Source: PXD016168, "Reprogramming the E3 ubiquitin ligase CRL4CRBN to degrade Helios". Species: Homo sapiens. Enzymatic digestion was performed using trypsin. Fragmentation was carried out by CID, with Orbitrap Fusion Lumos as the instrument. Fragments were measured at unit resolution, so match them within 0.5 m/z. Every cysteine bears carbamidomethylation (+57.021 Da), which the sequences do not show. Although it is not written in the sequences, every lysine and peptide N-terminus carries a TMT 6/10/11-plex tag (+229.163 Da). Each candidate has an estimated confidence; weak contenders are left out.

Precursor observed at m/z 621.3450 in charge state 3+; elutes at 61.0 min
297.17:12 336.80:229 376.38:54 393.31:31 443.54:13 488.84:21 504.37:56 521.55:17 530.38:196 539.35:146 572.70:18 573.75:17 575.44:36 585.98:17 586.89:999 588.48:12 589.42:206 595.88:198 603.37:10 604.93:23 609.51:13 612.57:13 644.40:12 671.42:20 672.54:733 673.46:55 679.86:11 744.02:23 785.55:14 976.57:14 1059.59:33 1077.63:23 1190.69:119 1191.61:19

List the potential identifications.
- TNQNTGMTLPAQK (secure, 99%)

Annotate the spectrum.
b9-H2O++	586.89
y4	672.54
y4++	336.80
b9++	595.88
b8-H2O++	530.38
b8++	539.35
b9	1190.69
y2	504.37
y4 isotope	673.46
y1	376.38
y3	575.44
b8-H2O	1059.59
y5++	393.31
b12++	744.02
b8	1077.63
b7++	488.84
b9 isotope	1191.61
y5	785.55
b7	976.57

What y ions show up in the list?
y1, y2, y3, y4 and y5.

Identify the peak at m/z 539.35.
m/z 539.35 represents b8++, namely the first 8 residues (TNQNTGMT), charge 2+.

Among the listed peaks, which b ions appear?
b7, b8, b9 and b12.

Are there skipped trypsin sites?
Zero missed sites.